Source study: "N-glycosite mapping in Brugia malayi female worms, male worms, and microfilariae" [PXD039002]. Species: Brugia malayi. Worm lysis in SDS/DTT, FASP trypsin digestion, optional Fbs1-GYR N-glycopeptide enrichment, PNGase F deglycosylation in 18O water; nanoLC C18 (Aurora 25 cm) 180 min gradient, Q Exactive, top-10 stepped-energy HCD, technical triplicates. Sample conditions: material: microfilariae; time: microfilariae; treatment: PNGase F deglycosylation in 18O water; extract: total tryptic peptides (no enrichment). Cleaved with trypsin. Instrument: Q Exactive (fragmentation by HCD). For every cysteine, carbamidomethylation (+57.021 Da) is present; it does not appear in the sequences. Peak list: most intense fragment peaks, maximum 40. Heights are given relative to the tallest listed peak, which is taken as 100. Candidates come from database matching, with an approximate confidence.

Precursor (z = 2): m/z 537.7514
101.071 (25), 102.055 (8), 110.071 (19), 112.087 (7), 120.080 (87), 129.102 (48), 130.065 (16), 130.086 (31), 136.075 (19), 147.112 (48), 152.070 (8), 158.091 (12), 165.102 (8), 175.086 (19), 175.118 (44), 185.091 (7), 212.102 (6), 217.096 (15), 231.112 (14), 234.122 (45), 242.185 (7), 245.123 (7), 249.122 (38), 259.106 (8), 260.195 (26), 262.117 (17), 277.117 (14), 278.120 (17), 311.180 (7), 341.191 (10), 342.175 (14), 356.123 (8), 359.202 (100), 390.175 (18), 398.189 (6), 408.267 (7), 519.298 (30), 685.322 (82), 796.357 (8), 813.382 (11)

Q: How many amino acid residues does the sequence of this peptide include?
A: Number of residues: 9.

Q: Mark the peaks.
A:
101.07,Imm-Q
112.09,Imm-R-NH3
120.08,Imm-F
158.09,y(1)-NH3
175.12,y(1)
185.09,int. PS
212.10,int. PN
234.12,a(2)
245.12,y(2)-NH3
262.12,b(2)
341.19,y(3)-H2O
342.18,y(3)-NH3
359.20,y(3)
390.18,b(3)
398.19,y(7)-H2O²⁺
685.32,y(6)
796.36,y(7)-NH3
813.38,y(7)

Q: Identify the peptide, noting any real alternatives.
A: NFQPNDPSR
Probability: 98%

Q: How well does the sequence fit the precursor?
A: theoretical_mz=537.7518; error=-0.7 ppm.

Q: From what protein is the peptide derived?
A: Dynamin (bma-dyn-1.1, A0A0J9Y987), residues 319 to 327 (other genes whose proteins hold it: 2).

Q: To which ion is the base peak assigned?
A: The peak at m/z 359.202 comes from y(3), that is, the last 3 residues (PSR), charge 1+.